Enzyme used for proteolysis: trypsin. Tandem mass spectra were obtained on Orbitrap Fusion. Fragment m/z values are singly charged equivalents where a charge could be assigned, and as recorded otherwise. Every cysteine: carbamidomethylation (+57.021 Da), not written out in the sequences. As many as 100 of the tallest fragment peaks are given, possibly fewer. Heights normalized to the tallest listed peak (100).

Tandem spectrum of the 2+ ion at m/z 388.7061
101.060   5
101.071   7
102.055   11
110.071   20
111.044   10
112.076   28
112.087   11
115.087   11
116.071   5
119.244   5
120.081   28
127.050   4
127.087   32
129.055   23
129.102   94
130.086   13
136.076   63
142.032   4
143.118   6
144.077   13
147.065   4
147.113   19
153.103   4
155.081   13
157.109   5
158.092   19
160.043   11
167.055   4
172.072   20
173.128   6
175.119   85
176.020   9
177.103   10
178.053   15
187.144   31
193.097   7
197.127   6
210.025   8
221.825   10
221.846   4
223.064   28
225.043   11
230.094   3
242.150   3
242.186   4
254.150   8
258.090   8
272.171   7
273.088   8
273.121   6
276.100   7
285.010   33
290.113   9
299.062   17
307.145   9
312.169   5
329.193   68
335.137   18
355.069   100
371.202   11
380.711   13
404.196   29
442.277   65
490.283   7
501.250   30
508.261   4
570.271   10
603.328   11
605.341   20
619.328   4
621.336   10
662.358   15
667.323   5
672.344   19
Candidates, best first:
* NGYLGPR	99%
Modified residues: none
Calculated mass: 775.3977 Da
Matched intensity: 32%
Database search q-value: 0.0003
Stretches of unproven order: none
Matched peaks:
ion	m/z
y1	175.12
y3	329.19
y4	442.28
immonium Y	136.08
y5	605.34
b2	172.07
y1-NH3	158.09
b3	335.14
y6	662.36
a2	144.08
immonium R-NH3	112.09
y2	272.17
y1-H2O	157.11
y3-NH3	312.17